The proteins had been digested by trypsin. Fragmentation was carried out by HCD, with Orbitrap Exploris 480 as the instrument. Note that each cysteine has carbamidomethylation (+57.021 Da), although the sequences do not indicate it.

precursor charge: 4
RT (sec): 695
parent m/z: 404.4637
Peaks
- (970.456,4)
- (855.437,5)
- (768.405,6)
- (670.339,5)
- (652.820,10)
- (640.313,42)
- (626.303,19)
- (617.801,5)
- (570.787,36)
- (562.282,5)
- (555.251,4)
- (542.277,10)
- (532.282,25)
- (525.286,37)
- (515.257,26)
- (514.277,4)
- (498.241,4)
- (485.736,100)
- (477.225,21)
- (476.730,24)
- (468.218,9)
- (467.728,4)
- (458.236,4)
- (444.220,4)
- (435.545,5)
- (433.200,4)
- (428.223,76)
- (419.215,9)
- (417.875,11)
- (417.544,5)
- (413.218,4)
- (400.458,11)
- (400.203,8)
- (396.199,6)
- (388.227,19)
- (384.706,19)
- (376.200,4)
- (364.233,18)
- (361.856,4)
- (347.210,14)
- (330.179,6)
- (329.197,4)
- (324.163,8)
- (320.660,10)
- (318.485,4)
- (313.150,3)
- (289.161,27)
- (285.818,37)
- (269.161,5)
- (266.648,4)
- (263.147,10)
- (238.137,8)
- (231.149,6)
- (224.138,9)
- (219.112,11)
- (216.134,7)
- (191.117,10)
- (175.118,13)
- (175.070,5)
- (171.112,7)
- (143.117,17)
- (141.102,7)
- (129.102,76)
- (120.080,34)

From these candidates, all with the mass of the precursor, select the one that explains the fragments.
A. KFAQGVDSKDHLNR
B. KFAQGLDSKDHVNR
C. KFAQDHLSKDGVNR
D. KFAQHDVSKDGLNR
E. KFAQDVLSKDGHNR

B. Matched ions (b and y): 10 for A, 23 for B, 7 for C, 6 for D and 6 for E.

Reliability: 99%
Annotation: imm. F (120.080), int. GL-28 (143.117), int. GL (171.112), y1 (175.118), int. FA-28 (191.117), int. SK (216.134), int. FA (219.112), b4^2 (238.137), y4^2 (263.147), b5^2 (266.648), y7^3 (285.818), y2 (289.161), y5^2 (320.660), y8^3 (324.163), b3-18 (329.197), b3-17 (330.179), b3 (347.210), y9^3 (361.856), y6-17^2 (376.200), y6^2 (384.706), y3 (388.227), parent-17^4 (400.203), parent-17^4+i (400.458), y7-18^2 (419.215), y7^2 (428.223), b4-17 (458.236), int. SKDH (468.218), y8-18^2 (476.730), y8-17^2 (477.225), y8^2 (485.736), b5-18 (514.277), b5-17 (515.257), y4 (525.286), b5 (532.282), y9^2 (542.277), y10-17^2 (562.282), y10^2 (570.787), y11-17^2 (626.303), y5 (640.313), y12^2 (670.339), y6 (768.405), y7 (855.437), y8 (970.456)